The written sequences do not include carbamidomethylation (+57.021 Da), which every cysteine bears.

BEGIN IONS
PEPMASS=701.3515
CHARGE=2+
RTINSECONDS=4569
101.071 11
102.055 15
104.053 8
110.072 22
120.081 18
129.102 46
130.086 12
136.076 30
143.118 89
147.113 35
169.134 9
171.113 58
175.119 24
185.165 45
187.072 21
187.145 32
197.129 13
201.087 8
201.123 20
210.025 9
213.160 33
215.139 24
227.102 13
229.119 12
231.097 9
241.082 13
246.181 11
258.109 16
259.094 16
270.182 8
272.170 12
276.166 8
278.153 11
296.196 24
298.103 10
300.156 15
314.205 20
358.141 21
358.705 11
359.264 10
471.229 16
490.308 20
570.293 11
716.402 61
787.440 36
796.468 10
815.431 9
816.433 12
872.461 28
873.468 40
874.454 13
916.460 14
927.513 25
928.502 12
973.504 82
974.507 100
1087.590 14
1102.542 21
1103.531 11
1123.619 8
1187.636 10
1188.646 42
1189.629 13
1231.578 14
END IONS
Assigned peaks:
y1: 147.11
y2: 246.18
y3: 359.26
y4: 490.31
y6: 716.40
y6²⁺: 358.71
y7: 787.44
y9: 973.50
y10: 1102.54
y11: 1231.58
b2: 171.11
b3: 300.16
y1-H2O: 129.10
y1-NH3: 130.09
a2: 143.12
int. GEA: 258.11
int. PEM: 358.14
int. PEML: 471.23
int. PEMLV: 570.29
Imm-E: 102.06
Imm-M: 104.05
y9 13C: 974.51
Proposed peptide: AVEEGEAPEMLVK
Match confidence: near certain
Modifications: none | Formula: C60H100N14O22S | Monoisotopic mass: 1400.6857 Da | Share of listed intensity explained: 49% | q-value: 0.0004 | Protein match: Interferon-related developmental regulator 1 (DPMN_120427, A0A9D4JQ51) | Location: 248-260 | Neutral mass: 1400.688 Da

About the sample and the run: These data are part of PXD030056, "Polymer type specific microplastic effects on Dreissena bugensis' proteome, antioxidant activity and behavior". The material is from Dreissena rostriformis bugensis. Sample details: material: digestive gland. The peptides come from proteins digested with trypsin. MS instrument: Q Exactive HF-X.